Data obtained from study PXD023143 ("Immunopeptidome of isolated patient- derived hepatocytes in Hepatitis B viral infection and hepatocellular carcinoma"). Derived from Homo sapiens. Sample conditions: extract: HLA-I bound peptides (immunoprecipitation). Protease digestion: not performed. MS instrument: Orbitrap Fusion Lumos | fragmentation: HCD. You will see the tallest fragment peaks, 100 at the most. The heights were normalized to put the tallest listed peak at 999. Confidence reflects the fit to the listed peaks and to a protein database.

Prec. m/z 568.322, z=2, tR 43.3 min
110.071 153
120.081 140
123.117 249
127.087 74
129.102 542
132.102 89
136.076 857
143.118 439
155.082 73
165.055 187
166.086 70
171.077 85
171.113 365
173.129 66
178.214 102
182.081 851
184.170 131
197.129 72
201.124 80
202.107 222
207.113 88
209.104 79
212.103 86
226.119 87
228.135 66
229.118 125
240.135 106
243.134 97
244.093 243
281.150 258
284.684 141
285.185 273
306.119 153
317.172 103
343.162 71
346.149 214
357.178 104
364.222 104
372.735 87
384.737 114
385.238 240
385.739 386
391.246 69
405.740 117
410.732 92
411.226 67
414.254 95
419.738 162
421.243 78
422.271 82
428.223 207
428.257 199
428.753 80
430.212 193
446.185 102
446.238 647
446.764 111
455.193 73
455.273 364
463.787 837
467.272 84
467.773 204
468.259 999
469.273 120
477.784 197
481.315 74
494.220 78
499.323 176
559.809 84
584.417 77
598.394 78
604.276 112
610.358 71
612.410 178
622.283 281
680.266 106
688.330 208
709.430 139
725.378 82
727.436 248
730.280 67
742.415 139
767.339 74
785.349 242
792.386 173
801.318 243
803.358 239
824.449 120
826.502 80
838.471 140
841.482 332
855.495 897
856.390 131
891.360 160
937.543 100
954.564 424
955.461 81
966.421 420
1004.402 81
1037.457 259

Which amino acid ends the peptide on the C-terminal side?
Y, that is, tyrosine.

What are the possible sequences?
1. KEKIIDQVY	99%

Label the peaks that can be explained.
{"855.495": "b7", "136.076": "imm Y", "182.081": "y1", "954.564": "b8", "281.150": "y2", "727.436": "b6", "477.784": "b8++", "612.410": "b5", "499.323": "b4", "419.738": "b7-NH3++", "838.471": "b7-NH3", "709.430": "b6-H2O", "469.273": "b8-NH3++", "240.135": "b2-H2O", "357.178": "int IDQ", "364.222": "b6++", "937.543": "b8-NH3", "559.809": "parent-NH3++", "584.417": "a5", "481.315": "b4-H2O", "343.162": "int DQV"}
Likely interfering peptide: VAYDSKQYY/2 at m/z 568.77, with b2 171.113, y5 688.330, b7 792.386, y6 803.358, y7 966.421, y8 1037.457